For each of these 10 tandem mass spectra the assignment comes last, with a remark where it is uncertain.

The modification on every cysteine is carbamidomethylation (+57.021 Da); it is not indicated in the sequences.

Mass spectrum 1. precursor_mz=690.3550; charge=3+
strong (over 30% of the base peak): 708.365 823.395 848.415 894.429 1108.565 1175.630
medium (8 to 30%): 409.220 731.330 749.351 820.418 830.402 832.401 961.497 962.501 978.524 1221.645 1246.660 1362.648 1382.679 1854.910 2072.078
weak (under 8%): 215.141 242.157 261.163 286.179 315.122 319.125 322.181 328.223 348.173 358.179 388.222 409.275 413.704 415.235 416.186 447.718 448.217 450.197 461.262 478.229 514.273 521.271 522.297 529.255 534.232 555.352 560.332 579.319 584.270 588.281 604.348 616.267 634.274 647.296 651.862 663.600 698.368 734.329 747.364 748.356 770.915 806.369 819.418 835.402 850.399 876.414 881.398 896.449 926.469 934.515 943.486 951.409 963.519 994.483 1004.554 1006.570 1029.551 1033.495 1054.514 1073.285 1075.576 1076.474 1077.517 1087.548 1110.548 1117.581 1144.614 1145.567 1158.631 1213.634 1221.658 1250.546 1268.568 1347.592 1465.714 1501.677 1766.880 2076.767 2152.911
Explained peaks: b2+ at 215.141 | b3+ at 286.179 | y2+ at 322.181 | int LK[hydroxyisobutyryl] at 328.223 | y3+ at 409.220 | y8++ at 447.718 | y4+ at 522.297 | b5+ at 529.255 | y5+ at 579.319 | y11-H2O++ at 651.862 | y6+ at 708.365 | b7-H2O+ at 731.330 | b7+ at 749.351 | y13++ at 770.915 | y7-NH3+ at 806.369 | y14-H2O++ at 819.418 | a8+ at 820.418 | y7+ at 823.395 | b8-H2O+ at 830.402 | b8+ at 848.415 | y8-H2O+ at 876.414 | y8+ at 894.429 | b9-H2O+ at 943.486 | b9+ at 961.497 | y9+ at 1108.565 | b10+ at 1175.630 | y10+ at 1221.645 | b11+ at 1246.660 | y15-NH3+ at 1766.880 | y16+ at 1854.910
Top candidate: TIAQDYGVLK[hydroxyisobutyryl]ADEGISFR, probability 0.90
Calculated monoisotopic mass: 2068.0477 Da; Intensity explained: 66%; Protein: Peroxiredoxin-1 (Prdx1, P35700); Protein's organism: Mus musculus

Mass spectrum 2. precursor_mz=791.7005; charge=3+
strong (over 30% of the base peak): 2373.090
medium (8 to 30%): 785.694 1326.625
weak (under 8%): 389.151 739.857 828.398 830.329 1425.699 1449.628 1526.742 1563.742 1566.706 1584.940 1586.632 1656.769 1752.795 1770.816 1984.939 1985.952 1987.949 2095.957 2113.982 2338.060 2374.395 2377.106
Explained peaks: b3+ at 389.151 | p-H2O+++ at 785.694 | y15++ at 828.398 | b6-NH3+ at 830.329 | y12+ at 1326.625 | y13+ at 1425.699 | y14+ at 1526.742 | y16-H2O+ at 1752.795 | y16+ at 1770.816 | y17+ at 1984.939 | y17+ isotope at 1985.952 | y18-H2O+ at 2095.957 | y18+ at 2113.982 | p+ at 2373.090
Top candidate: QMEK[hydroxyisobutyryl]DETVSDCSPHIANIGR, probability 0.40

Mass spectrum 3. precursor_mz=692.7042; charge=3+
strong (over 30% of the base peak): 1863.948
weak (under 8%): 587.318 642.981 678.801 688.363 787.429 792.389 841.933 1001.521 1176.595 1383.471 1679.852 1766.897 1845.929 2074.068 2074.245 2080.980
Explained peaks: y5+ at 587.318 | y6+ at 688.363 | y7+ at 787.429 | int PSPFK[Lactyl]Y at 792.389 | y9+ at 1001.521 | y14+ at 1679.852 | y15+ at 1766.897 | y16-H2O+ at 1845.929 | y16+ at 1863.948
Top candidate: VIPSPFK[Lactyl]YADVVTTTTHK, probability 0.40

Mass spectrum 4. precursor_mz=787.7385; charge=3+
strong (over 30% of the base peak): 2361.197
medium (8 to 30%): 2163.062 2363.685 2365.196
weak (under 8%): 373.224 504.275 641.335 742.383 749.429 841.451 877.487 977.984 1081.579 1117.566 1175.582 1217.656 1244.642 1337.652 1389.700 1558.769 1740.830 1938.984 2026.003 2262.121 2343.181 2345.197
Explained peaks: y4+ at 504.275 | y5+ at 641.335 | y6+ at 742.383 | b7+ at 749.429 | y7+ at 841.451 | b9+ at 877.487 | y17++ at 977.984 | b11+ at 1081.579 | y9+ at 1117.566 | b12+ at 1244.642 | y11+ at 1337.652 | y16+ at 1740.830 | y18+ at 2026.003 | y19+ at 2163.062 | y20+ at 2262.121 | p+ at 2361.197
Top candidate: VVHAK[hydroxyisobutyryl]GAGAFGYFEVTHDITR, probability 0.90
Calculated monoisotopic mass: 2360.1913 Da; Intensity explained: 78%

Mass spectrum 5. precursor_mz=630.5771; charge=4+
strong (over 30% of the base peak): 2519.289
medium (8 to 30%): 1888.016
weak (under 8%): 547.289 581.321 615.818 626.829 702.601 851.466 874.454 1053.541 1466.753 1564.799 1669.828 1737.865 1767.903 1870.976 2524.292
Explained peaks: y5+ at 547.289 | y12++ at 615.818 | b7+ at 851.466 | b16-NH3++ at 874.454 | b9+ at 1053.541 | y14+ at 1466.753 | b14+ at 1564.799 | y17+ at 1767.903 | p+ at 2519.289
Top candidate: HIK[hydroxyisobutyryl]ATDVMAHVAGFTVAHDVSAR, probability 0.35

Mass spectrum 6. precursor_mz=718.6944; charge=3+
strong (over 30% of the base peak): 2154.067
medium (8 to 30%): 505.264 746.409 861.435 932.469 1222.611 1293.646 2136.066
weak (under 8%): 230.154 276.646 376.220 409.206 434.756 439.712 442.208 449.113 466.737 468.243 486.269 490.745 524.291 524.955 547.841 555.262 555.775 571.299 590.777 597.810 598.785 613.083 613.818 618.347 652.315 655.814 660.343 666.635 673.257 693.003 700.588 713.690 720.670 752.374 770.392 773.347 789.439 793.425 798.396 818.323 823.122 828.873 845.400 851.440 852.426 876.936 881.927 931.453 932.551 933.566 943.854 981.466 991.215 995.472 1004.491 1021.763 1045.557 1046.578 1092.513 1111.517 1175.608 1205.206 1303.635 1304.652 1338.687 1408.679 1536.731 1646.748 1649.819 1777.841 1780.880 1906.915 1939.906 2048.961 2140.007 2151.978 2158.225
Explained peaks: y2-H2O+ at 230.154 | y3+ at 376.220 | y8++ at 466.737 | b8++ at 490.745 | y4+ at 505.264 | b9++ at 555.262 | y5+ at 618.347 | y11++ at 652.315 | y6+ at 746.409 | b6+ at 752.374 | b7+ at 851.440 | y7+ at 861.435 | y8+ at 932.469 | b17-H2O++ at 995.472 | b17++ at 1004.491 | y9+ at 1045.557 | b9-NH3+ at 1092.513 | b10+ at 1222.611 | b11+ at 1293.646 | y11+ at 1303.635 | b12+ at 1408.679 | b13+ at 1536.731 | b14+ at 1649.819 | b16+ at 1906.915 | p+ at 2154.067
Top candidate: QK[Lactyl]HSQAVEELADQLEQTK, probability 0.85
Calculated monoisotopic mass: 2153.0600 Da; Intensity explained: 64%; Protein: Myosin-9 (Myh9, Q8VDD5); Protein's organism: Mus musculus

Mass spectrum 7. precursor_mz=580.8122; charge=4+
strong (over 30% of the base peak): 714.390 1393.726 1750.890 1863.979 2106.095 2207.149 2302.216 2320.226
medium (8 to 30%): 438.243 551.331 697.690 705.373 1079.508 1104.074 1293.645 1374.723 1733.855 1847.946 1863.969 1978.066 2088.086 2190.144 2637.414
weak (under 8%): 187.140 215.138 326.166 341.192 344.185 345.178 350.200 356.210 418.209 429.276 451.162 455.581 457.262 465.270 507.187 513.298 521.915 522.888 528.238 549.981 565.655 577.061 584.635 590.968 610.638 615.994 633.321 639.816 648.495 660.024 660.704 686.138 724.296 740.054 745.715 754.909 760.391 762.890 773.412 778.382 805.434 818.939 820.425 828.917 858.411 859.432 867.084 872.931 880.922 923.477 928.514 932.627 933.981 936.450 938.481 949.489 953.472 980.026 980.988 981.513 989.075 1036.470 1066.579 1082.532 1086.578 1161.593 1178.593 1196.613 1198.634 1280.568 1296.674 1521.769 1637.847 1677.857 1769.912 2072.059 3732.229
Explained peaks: b2+ at 215.138 | b3-H2O+ at 326.166 | y3+ at 341.192 | b3+ at 344.185 | y4+ at 438.243 | b4+ at 457.262 | y5+ at 551.331 | y6+ at 714.390 | y13++ at 818.939 | y15-H2O++ at 923.477 | y7+ at 928.514 | y16-H2O++ at 980.026 | b16-H2O++ at 981.513 | y18++ at 1104.074 | b10-H2O+ at 1161.593 | b11+ at 1293.645 | b12-H2O+ at 1374.723 | y14-NH3+ at 1733.855 | y14+ at 1750.890 | b14+ at 1769.912 | y15+ at 1863.969 | y17-H2O+ at 2088.086 | y17+ at 2106.095 | y18-NH3+ at 2190.144 | y18+ at 2207.149 | p+ at 2320.226
Top candidate: LTEIINTQHENVK[hydroxyisobutyryl]YLPGHK, probability 0.90
Calculated monoisotopic mass: 2319.2223 Da; Intensity explained: 58%; Protein: Glycerol-3-phosphate dehydrogenase [NAD(+)], cytoplasmic (Gpd1, P13707); Protein's organism: Mus musculus

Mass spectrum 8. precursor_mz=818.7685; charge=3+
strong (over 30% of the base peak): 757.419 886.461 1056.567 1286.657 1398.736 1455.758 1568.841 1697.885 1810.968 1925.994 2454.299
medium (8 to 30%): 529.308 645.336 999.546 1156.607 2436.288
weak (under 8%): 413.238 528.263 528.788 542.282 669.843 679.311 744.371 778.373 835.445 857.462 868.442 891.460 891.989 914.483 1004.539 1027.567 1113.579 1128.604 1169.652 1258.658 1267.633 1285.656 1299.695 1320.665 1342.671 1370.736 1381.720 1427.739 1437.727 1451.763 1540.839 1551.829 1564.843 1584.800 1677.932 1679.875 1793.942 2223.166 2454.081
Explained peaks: int LGLE at 413.238 | y9++ at 528.788 | y4+ at 529.308 | b6+ at 744.371 | y6+ at 757.419 | b7+ at 857.462 | y7+ at 886.461 | b8+ at 914.483 | y8+ at 999.546 | b9+ at 1027.567 | y9+ at 1056.567 | b10+ at 1156.607 | y10+ at 1169.652 | b11-H2O+ at 1267.633 | b11+ at 1285.656 | a12+ at 1370.736 | b12-NH3+ at 1381.720 | b12+ at 1398.736 | y12+ at 1427.739 | b13+ at 1455.758 | a14+ at 1540.839 | b14-NH3+ at 1551.829 | b14+ at 1568.841 | b15-H2O+ at 1679.875 | b15+ at 1697.885 | b16-NH3+ at 1793.942 | b16+ at 1810.968 | b17+ at 1925.994 | b19+ at 2223.166 | p+ at 2454.299
Top candidate: RPFTQNLGLEELGIELDPK[Lactyl]GR, probability 0.90
Calculated monoisotopic mass: 2453.2914 Da; Intensity explained: 81%; Protein: Dihydrolipoyl dehydrogenase, mitochondrial (Dld, O08749); Protein's organism: Mus musculus

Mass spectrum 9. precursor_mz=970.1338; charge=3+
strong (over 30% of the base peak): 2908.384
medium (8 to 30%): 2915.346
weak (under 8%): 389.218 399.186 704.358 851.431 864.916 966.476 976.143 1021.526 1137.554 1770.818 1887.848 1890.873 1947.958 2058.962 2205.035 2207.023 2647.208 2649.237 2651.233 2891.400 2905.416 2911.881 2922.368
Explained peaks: b3+ at 389.218 | b6+ at 704.358 | b7+ at 851.431 | b9+ at 1021.526 | y15+ at 1887.848 | y18+ at 2205.035 | p+ at 2908.384
Top candidate: FIQDSIFGLCPHM[Oxidation]TEDNK[hydroxyisobutyryl]DLIQGK, probability 0.30

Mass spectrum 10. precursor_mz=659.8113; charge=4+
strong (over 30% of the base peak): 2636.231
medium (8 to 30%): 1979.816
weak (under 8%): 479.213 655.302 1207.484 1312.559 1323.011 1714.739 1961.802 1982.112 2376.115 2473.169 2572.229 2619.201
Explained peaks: y3+ at 479.213 | p-H2O++++ at 655.302 | y9+ at 1312.559 | y18+ at 2376.115 | y19+ at 2473.169 | p+ at 2636.231
Top candidate: YPIEHGIITNWDDM[Oxidation]EK[hydroxyisobutyryl]IWHH, probability 0.40

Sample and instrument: Sample origin: Mus musculus. The peptides come from proteins digested with trypsin. Mass spectrometer: timsTOF Pro. Peaks come from MaxQuant's processed lists, in which most multiply charged fragments are given as 1+.